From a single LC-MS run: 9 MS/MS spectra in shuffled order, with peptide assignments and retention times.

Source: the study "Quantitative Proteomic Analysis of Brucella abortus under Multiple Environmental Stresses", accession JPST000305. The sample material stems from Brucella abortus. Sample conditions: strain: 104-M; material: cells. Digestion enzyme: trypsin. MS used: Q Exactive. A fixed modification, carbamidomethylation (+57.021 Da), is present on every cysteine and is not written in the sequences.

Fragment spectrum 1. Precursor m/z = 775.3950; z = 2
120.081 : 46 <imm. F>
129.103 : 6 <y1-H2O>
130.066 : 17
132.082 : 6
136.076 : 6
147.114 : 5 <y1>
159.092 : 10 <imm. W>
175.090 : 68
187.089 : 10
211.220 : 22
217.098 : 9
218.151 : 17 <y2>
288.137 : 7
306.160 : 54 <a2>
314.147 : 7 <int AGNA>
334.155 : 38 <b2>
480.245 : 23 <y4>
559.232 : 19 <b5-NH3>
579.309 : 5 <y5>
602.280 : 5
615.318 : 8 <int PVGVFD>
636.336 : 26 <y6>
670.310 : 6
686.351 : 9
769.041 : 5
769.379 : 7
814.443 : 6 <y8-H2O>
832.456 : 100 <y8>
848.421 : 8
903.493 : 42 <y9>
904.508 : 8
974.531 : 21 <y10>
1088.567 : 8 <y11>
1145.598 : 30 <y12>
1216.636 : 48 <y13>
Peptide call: FWAGNAAPVGVFDAK - confident, 99%
RT (min): 59.4

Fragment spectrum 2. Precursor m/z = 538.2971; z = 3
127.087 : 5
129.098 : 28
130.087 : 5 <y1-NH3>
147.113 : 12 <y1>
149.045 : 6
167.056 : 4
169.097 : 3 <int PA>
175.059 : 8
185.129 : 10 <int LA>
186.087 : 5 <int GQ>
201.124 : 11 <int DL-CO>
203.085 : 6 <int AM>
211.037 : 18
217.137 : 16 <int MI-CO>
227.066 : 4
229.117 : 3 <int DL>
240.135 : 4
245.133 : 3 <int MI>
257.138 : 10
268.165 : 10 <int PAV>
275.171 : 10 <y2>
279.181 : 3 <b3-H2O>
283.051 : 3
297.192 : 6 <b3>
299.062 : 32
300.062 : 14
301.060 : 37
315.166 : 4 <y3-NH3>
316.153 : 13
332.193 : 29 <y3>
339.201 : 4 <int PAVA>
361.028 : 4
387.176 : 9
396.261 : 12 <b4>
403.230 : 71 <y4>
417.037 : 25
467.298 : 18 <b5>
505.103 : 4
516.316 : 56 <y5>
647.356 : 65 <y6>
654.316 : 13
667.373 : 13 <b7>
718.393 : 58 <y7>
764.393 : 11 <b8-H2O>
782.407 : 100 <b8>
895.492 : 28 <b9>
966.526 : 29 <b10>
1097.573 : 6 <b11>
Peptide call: KPAVAAEDLAMIAGQK - confident, 99%
RT (min): 48.5

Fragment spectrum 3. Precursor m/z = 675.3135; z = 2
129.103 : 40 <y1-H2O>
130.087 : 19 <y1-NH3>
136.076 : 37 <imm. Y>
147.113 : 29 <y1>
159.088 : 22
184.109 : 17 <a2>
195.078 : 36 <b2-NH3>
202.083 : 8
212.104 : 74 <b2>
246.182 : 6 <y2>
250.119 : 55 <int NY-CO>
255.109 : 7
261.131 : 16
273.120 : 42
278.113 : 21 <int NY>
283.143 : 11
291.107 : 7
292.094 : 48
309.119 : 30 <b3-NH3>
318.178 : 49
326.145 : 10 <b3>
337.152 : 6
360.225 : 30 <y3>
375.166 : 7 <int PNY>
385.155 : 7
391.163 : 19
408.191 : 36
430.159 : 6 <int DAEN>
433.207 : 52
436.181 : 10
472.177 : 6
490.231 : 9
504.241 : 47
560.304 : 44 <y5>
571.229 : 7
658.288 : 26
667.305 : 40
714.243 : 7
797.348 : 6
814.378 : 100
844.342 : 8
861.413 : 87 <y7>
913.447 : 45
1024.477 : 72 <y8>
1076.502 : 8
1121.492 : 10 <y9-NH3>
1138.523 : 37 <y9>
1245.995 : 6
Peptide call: NPNYWDAENVK - confident, 99%
RT (min): 40.2

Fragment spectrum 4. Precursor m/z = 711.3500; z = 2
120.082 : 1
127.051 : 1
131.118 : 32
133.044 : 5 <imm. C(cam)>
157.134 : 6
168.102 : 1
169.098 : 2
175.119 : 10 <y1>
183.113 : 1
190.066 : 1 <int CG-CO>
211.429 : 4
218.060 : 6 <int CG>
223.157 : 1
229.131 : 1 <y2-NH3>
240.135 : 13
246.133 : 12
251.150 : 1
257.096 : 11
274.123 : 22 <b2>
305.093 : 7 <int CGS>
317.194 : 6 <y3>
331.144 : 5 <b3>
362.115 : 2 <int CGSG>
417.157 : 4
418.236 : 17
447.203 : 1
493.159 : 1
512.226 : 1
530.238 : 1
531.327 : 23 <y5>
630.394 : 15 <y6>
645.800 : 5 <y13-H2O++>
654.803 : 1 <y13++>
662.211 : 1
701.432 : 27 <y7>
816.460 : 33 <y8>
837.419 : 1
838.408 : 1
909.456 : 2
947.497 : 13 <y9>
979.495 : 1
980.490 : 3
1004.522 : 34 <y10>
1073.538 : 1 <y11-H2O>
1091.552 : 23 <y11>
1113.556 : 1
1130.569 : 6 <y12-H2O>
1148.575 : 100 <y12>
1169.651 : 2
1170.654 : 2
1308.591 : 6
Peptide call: LCGSGMDAVITAAR - confident, 99%
RT (min): 47.3

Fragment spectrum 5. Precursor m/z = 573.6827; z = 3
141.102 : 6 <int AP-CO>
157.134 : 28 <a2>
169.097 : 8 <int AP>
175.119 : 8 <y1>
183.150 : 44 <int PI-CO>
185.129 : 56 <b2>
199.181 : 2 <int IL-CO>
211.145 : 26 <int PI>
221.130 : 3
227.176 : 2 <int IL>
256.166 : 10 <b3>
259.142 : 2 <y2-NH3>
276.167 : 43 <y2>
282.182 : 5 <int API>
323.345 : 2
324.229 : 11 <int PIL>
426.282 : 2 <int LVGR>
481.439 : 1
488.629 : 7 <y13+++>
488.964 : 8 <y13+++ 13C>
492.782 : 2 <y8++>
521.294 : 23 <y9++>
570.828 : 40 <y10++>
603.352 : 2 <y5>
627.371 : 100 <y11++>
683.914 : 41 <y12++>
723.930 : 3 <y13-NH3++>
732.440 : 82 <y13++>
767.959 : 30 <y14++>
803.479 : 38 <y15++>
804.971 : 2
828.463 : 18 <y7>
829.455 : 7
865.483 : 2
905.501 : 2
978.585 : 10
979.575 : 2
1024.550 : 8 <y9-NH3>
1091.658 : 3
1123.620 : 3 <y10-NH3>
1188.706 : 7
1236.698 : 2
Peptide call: IAAPILVGRPQVVETR - confident, 99%
RT (min): 47.2

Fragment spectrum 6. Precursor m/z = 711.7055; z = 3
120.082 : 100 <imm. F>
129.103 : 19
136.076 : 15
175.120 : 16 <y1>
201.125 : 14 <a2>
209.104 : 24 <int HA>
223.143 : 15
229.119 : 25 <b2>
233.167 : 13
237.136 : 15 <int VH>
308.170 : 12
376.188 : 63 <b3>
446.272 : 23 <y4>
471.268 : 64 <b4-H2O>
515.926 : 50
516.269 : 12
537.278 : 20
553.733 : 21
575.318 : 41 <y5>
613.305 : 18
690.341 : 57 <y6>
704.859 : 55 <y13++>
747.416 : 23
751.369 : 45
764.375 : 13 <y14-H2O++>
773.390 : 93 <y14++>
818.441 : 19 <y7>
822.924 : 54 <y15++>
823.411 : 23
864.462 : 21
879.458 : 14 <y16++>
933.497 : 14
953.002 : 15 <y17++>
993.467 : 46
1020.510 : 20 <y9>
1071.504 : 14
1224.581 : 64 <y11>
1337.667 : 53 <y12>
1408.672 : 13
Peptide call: LDFLVHAIGFSDKDELTGR - confident, 99%
RT (min): 62.8

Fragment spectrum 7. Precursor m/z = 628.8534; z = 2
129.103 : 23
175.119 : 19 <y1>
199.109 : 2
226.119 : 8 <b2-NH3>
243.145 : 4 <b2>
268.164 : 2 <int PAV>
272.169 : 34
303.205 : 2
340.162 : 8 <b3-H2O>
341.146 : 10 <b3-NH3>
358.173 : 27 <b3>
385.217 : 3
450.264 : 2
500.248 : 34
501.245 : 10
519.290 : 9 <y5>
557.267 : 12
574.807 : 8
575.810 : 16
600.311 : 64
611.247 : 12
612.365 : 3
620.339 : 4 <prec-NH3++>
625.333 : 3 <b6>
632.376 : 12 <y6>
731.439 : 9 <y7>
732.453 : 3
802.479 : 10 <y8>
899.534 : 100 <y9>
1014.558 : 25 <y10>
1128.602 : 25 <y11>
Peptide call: KNDPAVITTAAR - confident, 99%
RT (min): 21.1

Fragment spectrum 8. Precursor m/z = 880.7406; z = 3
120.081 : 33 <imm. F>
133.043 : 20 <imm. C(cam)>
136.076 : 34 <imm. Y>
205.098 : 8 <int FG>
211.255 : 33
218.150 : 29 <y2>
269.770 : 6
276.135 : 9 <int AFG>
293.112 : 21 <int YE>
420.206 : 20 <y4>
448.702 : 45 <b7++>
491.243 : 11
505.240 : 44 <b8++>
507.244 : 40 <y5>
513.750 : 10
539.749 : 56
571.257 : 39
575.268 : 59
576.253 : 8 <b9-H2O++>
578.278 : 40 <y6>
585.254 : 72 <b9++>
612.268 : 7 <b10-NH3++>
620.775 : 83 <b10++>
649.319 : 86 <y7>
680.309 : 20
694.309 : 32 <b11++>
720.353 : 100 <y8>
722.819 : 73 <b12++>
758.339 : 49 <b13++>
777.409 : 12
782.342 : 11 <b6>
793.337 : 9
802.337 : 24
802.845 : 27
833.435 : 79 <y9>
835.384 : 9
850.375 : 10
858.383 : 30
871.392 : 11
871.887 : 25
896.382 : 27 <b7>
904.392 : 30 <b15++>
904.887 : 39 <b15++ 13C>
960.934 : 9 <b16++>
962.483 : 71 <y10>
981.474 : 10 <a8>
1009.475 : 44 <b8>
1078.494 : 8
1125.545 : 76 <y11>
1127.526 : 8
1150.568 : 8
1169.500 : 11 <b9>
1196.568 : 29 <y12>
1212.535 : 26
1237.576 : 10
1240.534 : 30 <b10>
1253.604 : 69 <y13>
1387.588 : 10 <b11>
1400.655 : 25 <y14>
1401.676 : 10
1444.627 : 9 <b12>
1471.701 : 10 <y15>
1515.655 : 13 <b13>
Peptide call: TEHREENLCAFGAYELAAASSDAK - confident, 99%
RT (min): 55.2

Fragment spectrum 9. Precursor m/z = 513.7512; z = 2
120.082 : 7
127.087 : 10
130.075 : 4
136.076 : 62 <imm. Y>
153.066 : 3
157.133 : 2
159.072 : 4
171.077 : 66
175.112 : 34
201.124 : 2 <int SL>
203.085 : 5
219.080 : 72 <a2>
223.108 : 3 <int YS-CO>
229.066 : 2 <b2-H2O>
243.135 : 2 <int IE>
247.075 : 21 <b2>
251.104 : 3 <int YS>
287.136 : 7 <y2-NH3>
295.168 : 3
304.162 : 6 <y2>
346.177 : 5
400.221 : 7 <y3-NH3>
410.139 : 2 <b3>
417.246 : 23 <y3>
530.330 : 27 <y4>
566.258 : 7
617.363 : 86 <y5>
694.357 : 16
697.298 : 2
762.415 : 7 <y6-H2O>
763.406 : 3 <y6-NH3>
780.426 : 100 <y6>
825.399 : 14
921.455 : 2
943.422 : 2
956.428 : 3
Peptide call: DMYSLIER - confident, 99%
RT (min): 53.4